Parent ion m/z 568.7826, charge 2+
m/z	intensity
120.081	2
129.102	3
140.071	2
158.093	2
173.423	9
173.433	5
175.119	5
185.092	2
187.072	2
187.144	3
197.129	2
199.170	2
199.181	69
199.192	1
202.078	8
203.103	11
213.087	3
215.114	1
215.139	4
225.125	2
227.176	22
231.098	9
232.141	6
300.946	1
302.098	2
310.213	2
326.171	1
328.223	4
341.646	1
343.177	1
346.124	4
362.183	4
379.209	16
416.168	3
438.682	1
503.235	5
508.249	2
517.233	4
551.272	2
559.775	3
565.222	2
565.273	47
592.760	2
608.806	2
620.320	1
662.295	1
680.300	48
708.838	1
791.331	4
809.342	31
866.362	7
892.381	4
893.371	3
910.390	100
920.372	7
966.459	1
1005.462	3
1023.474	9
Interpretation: LLTEN[+0.9840]GEFGR [almost certain]
Modified residues: deamidation on N5 | Calculated mass: 1135.5510 Da | Explained intensity: 86% | Backbone bonds with an ion: 9 of 9 | Neutral mass: 1135.551 Da | Order taken from the database: none
Fragment assignments: 175.119 (y1); 232.141 (y2); 379.209 (y3); 508.249 (y4); 565.273 (y5); 680.300 (y6); 809.342 (y7); 910.390 (y8); 1023.474 (y9); 227.176 (b2); 328.223 (b3); 158.093 (y1-NH3); 215.114 (y2-NH3); 362.183 (y3-NH3); 662.295 (y6-H2O); 791.331 (y7-H2O); 892.381 (y8-H2O); 893.371 (y8-NH3); 1005.462 (y9-H2O); 503.235 (y9-H2O²⁺); 310.213 (b3-H2O); 199.181 (a2); 559.775 (precursor-H2O²⁺); 187.072 (internal GE); 187.144 (internal LT-CO); 197.129 (internal LT-H2O); 203.103 (internal TE-CO); 213.087 (internal TE-H2O); 215.139 (internal LT); 231.098 (internal TE); 302.098 (internal EN[+0.9840]G); 346.124 (internal TEN[+0.9840]); 120.081 (immonium F)

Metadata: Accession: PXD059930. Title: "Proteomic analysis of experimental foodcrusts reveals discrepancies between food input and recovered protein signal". enzyme=trypsin. Tandem mass spectra were obtained on Orbitrap Fusion by means of HCD fragmentation.